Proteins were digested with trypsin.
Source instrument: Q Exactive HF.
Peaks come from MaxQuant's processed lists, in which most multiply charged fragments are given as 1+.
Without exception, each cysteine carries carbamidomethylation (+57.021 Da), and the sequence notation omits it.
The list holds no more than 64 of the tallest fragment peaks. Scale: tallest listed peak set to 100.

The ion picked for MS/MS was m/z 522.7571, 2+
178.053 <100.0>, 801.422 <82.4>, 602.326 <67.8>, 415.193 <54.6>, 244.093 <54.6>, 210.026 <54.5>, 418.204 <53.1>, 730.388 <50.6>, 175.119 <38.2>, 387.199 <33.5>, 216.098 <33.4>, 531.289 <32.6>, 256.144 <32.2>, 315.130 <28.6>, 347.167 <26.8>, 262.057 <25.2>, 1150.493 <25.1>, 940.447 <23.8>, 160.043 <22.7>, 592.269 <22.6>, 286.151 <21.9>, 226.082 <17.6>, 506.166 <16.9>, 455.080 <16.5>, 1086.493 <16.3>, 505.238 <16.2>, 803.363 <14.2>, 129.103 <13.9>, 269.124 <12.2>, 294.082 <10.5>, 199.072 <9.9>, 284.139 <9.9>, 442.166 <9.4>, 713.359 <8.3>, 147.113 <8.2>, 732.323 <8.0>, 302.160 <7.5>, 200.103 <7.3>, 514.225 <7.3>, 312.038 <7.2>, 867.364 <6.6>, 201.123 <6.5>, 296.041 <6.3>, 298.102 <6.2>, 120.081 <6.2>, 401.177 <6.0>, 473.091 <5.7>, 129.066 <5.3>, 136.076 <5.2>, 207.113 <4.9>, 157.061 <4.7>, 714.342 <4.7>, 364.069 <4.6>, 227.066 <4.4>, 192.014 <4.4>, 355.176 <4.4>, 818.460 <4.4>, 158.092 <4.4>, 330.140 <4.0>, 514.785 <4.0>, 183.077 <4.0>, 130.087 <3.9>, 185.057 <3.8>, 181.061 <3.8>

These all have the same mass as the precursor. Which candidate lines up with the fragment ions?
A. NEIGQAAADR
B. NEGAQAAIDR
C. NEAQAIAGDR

C
Matched b and y ion counts: 3 for A, 3 for B and 10 for C.

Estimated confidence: 99%
Assignments: 175.119 [y1]; 347.167 [y3]; 418.204 [y4]; 531.289 [y5]; 602.326 [y6]; 730.388 [y7]; 801.422 [y8]; 244.093 [b2]; 315.130 [b3]; 514.225 [b5]; 158.092 [y1-NH3]; 330.140 [y3-NH3]; 401.177 [y4-NH3]; 713.359 [y7-NH3]; 226.082 [b2-H2O]; 227.066 [b2-NH3]; 298.102 [b3-NH3]; 216.098 [a2]; 129.066 [AG internal]; 200.103 [AQ internal]